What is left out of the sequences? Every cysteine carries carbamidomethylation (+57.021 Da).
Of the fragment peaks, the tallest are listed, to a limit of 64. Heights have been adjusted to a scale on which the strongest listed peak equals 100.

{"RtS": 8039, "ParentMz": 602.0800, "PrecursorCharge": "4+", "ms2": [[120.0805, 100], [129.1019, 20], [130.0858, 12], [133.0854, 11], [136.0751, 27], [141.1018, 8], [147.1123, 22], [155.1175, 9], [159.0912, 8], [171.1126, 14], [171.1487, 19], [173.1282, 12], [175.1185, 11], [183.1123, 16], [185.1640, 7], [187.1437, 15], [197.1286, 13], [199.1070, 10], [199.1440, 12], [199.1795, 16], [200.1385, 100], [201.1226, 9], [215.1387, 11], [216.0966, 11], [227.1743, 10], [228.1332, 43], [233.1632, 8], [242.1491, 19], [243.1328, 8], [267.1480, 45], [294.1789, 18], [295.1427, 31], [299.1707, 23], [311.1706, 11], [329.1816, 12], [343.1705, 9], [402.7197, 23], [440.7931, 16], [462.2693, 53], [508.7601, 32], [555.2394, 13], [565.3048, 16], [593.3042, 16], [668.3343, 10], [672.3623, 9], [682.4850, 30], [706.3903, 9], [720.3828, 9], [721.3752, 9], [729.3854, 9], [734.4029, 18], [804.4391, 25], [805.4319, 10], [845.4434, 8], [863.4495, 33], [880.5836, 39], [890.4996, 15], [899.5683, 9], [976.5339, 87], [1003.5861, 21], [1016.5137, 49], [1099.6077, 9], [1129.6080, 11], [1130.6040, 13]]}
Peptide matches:
1) FFLQGIQLNTILPDARDPAFK isolated at M+1	0.90
PTMs: none
Cleavages seen: 12 of 20
Order not fixed by the main ion series: L3-G5, Q7-L8, T10-I11, P13-D14, A15-D17
Annotation:
120.0805 → immonium F
462.2693 → y4
1016.5137 → y9
267.1480 → a2
508.7601 → y9++
295.1427 → b2
804.4391 → y7
402.7197 → y7++
299.1707 → internal LQG
147.1123 → y1
129.1019 → y1-H2O
294.1789 → y2
593.3042 → b5
183.1123 → y3++
565.3048 → y10++
1130.6040 → y10 M+1
130.0858 → y1-NH3
329.1816 → internal LNT
1129.6080 → y10
311.1706 → internal LNT-H2O
706.3903 → b6
672.3623 → y12++
720.3828 → y13-H2O++
729.3854 → y13++
343.1705 → internal DAR

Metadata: The specimen is from Homo sapiens. Sample conditions: run type: fraction series; strain: HEK293; material: cells; dose: 1 mg peptide; fraction: 03. Peptides were generated by digestion with trypsin. How were the ions fragmented? By HCD.